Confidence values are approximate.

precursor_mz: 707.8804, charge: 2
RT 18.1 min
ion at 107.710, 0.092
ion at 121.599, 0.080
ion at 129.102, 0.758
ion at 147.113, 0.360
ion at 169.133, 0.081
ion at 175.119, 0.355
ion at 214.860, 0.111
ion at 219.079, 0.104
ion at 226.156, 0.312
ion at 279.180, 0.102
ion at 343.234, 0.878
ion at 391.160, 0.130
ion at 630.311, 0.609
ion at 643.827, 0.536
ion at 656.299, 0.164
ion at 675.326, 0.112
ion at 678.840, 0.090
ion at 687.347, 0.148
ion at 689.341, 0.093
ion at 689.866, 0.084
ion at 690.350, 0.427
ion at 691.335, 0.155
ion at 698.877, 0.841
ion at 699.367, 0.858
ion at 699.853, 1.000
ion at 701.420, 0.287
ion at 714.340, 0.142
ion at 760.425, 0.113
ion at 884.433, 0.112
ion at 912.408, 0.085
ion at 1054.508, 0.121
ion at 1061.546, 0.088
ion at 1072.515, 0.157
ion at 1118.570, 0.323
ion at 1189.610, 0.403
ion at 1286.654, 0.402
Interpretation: KPAGSASDAVSTPVK, probability 99%
PTMs: none; Molecular formula: C60H103N17O22; Calculated mass: 1413.7464 Da; Backbone bonds with an ion: 8 of 14; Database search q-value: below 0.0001; Neutral mass: 1413.746 Da
Annotation: 129.102 y1-H2O+, 147.113 y1+, 226.156 b2+, 279.180 b3-H2O+, 343.234 y3+, 643.827 y14++, 698.877 precursor-H2O++, 699.367 precursor-NH3++, 701.420 y7+, 714.340 b8+, 884.433 b10+, 1054.508 b12-H2O+, 1061.546 y11+, 1072.515 b12+, 1118.570 y12+, 1189.610 y13+, 1286.654 y14+

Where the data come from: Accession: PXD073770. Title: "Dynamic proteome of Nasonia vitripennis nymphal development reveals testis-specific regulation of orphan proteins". Sample origin: Nasonia vitripennis. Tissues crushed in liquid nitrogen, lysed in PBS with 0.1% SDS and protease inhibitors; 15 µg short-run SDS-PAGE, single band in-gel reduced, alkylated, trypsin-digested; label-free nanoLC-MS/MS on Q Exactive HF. The enzyme used for digestion was trypsin. Acquisition instrument: Q Exactive HF.